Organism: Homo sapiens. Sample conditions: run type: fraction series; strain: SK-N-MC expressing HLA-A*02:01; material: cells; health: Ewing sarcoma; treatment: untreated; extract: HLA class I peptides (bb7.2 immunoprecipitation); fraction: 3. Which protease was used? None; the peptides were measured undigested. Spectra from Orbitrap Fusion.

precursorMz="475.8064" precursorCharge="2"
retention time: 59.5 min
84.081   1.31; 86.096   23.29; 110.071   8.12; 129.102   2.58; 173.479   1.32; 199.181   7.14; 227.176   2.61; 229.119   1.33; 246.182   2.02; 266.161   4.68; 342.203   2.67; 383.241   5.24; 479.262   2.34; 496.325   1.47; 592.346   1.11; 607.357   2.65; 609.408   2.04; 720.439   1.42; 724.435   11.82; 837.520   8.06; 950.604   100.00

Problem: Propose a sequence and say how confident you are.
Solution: ILDLIHKV
Match probability: 0.90
Other candidates: LLDHLKLV (0.10)

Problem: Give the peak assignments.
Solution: immonium K-17 (84.081), immonium L/I (86.096), immonium H (110.071), a2 (199.181), b2 (227.176), y2 (246.182), b3 (342.203), y3 (383.241), DLIH internal (479.262), y4 (496.325), y5 (609.408), y6 (724.435), y7 (837.520), precursor (950.604)

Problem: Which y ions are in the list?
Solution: y2, y3, y4, y5, y6 and y7.

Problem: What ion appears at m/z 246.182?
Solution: The peak at m/z 246.182 comes from y2, that is, the last 2 residues (KV), charge 1+.

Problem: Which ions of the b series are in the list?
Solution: b2 and b3.

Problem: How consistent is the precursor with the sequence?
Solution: The theoretical m/z is 475.8053, which gives an error of +2.3 ppm.